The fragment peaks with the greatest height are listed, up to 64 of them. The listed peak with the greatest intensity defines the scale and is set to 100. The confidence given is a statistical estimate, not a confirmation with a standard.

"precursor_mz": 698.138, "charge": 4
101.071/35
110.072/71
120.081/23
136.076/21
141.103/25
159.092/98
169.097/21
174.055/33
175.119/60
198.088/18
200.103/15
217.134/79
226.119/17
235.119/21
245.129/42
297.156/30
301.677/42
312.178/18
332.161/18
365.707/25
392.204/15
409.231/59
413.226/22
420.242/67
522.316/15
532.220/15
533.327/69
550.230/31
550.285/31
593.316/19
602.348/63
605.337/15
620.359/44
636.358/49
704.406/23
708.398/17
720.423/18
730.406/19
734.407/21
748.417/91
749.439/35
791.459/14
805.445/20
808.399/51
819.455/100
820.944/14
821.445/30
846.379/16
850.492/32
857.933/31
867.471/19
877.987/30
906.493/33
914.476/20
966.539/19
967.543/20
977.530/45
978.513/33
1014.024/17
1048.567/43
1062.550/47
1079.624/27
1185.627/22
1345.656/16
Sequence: (tmtpro)-GGWVYVLHPTPELWTLNLPHR (confident, 99%)
PTMs: a TMTpro tag on the N-terminus
Elemental formula: C127[13C]7H198N32[15N]2O31
Intensity explained: 28%
Order not shown by the fragments: G1-W3, H8-E12, L13-W14
Annotated peaks: 175.119 (y1 +R), 312.178 (y2 +H), 409.231 (y3 +P), 522.316 (y4 +L), 636.358 (y5 +N), 749.439 (y6 +L), 850.492 (y7 +T), 605.337 (b3 +(tmtpro)-GGW), 704.406 (b4 +V), 867.471 (b5 +Y), 966.539 (b6 +V), 1079.624 (b7 +L), 820.944 (b12^2), 392.204 (y3-17), 110.072 (Imm-H), 136.076 (Imm-Y), 159.092 (Imm-W), 967.543 (b6 13C)

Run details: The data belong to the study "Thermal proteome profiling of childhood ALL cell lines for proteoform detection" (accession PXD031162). Sample source (organism): Homo sapiens. Recorded for this sample: material: cells; health: childhood B cell precursor acute lymphoblastic leukemia; extract: soluble protein after heat treatment; fraction: 55. Digestion: trypsin. The peptide ions were fragmented by HCD; the mass spectrometer was Q Exactive HF.